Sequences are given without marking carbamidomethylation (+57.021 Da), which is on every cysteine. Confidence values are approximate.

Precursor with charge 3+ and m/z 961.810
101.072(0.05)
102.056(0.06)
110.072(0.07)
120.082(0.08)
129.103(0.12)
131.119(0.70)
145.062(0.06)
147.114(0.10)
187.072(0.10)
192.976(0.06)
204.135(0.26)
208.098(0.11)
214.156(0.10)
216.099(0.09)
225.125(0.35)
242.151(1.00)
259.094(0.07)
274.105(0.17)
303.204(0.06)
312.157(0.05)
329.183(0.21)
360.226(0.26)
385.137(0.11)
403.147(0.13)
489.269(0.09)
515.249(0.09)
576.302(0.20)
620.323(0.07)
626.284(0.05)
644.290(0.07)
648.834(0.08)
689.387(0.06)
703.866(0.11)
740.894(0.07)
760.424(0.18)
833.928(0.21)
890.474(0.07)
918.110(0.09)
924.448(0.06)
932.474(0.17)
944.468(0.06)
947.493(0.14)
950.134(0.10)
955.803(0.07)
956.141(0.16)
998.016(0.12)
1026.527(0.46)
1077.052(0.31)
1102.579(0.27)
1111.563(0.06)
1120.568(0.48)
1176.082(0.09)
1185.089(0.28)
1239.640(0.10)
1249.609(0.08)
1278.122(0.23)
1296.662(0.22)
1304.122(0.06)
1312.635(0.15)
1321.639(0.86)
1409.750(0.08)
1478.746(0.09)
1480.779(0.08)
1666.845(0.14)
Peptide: LQSGEESTGTNIGEALGHGLGDALSEGVGK
Confidence: secure
Next best: none close
Mods: none | Calculated monoisotopic mass: 2882.3894 Da | Intensity explained: 85% | Source protein: Dermokine (DMKN, Q6E0U4) | Protein positions: 24-53 | Order taken from the database: L1-Q2, G13-E14, G19-L20, G21-D22
Identified fragments:
101.072(0.05) "immonium Q"
102.056(0.06) "immonium E"
110.072(0.07) "immonium H"
120.082(0.08) "unknown"
129.103(0.12) "y1-H2O"
131.119(0.70) "unknown"
145.062(0.06) "internal SG"
147.114(0.10) "y1"
187.072(0.10) "internal GE"
192.976(0.06) "unknown"
204.135(0.26) "y2"
208.098(0.11) "unknown"
214.156(0.10) "a2"
216.099(0.09) "internal QS"
225.125(0.35) "b2-NH3"
242.151(1.00) "b2"
259.094(0.07) "internal EE"
274.105(0.17) "internal SGE"
303.204(0.06) "y3"
312.157(0.05) "b3-NH3"
329.183(0.21) "b3"
360.226(0.26) "y4"
385.137(0.11) "unknown"
403.147(0.13) "internal SGEE"
489.269(0.09) "y5"
515.249(0.09) "b5"
576.302(0.20) "y6"
620.323(0.07) "y13²⁺"
626.284(0.05) "b6-H2O"
644.290(0.07) "b6"
648.834(0.08) "y14²⁺"
689.387(0.06) "y7"
703.866(0.11) "unknown"
740.894(0.07) "y16²⁺"
760.424(0.18) "y8"
833.928(0.21) "y18²⁺"
890.474(0.07) "y19²⁺"
918.110(0.09) "unknown"
924.448(0.06) "unknown"
932.474(0.17) "y10"
944.468(0.06) "unknown"
947.493(0.14) "y20²⁺"
950.134(0.10) "unknown"
955.803(0.07) "precursor-H2O³⁺"
956.141(0.16) "precursor-NH3³⁺"
998.016(0.12) "y21²⁺"
1026.527(0.46) "y22²⁺"
1077.052(0.31) "y23²⁺"
1102.579(0.27) "y12"
1111.563(0.06) "y24-H2O²⁺"
1120.568(0.48) "y24²⁺"
1176.082(0.09) "y25-H2O²⁺"
1185.089(0.28) "y25²⁺"
1239.640(0.10) "y13"
1249.609(0.08) "y26²⁺"
1278.122(0.23) "y27²⁺"
1296.662(0.22) "y14"
1304.122(0.06) "unknown"
1312.635(0.15) "y28-H2O²⁺"
1321.639(0.86) "y28²⁺"
1409.750(0.08) "y15"
1478.746(0.09) "unknown"
1480.779(0.08) "y16"
1666.845(0.14) "y18"

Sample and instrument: The specimen is from Homo sapiens. Experimental condition: material: saliva; clinical group: healthy. The fragmentation method was HCD.